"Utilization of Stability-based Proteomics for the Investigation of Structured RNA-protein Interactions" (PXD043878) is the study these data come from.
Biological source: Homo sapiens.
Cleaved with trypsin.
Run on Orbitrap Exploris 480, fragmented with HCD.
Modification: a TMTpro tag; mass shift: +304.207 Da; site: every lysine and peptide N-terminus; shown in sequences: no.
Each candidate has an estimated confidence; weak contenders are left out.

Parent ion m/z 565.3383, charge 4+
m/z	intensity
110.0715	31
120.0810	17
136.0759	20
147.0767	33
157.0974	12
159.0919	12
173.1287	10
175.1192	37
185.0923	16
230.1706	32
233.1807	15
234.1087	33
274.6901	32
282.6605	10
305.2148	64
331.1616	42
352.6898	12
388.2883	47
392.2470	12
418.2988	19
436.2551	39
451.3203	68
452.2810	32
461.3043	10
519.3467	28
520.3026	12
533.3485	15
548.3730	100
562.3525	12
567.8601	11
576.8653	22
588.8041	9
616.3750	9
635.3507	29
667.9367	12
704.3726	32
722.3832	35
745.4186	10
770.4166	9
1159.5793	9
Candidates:
1. MQASIEKGGSLPK | fairly high, 90%
Modified residues: only the fixed ones | Formula: C81[13C]21H175N19[15N]6O28S | Calculated mass: 2257.3286 Da | Precursor mass error: -2.0 ppm | Matched intensity: 39% | From protein: Nucleophosmin (NPM1, P06748) | Location: 251-263 | Protein's organism: Homo sapiens | Neutral mass: 2257.324 Da
Peak annotations: 451.3203 = y1, 548.3730 = y2, 274.6901 = y2²⁺, 436.2551 = b1, 635.3507 = b3, 722.3832 = b4, 704.3726 = b4-H2O, 305.2148 = intact tag